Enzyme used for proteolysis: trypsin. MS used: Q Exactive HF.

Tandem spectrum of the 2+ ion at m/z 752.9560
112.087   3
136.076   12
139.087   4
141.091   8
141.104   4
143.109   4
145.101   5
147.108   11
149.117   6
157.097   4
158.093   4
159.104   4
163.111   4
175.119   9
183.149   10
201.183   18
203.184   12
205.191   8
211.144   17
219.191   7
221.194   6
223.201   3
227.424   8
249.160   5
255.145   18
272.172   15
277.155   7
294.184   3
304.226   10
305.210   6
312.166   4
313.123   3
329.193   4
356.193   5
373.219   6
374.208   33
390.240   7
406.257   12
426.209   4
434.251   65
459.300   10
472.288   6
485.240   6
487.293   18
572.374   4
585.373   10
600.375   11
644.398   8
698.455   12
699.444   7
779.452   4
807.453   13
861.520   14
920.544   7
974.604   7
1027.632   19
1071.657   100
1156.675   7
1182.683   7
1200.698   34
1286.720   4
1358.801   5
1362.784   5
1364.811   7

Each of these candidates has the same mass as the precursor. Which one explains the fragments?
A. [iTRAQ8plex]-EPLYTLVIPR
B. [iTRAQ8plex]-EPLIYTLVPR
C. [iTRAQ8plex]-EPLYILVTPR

The answer is C, [iTRAQ8plex]-EPLYILVTPR. Matched b and y ions: 9 for A, 9 for B and 13 for C.

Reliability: 99%
Explained peaks: R-NH3 immonium 112.087; Y immonium 136.076; y1-NH3 158.093; y1 175.119; PL-CO internal 183.149; PL internal 211.144; LY-CO internal 249.160; y2-NH3 255.145; y2 272.172; LY internal 277.155; y3-NH3 356.193; y3 373.219; PLY internal 374.208; LYI internal 390.240; a1 406.257; b1 434.251; y4 472.288; PLYI internal 487.293; y5 585.373; PLYIL internal 600.375; b3 644.398; y6 698.455; PLYILV internal 699.444; b4 807.453; y7 861.520; b5 920.544; y8 974.604; y9 1071.657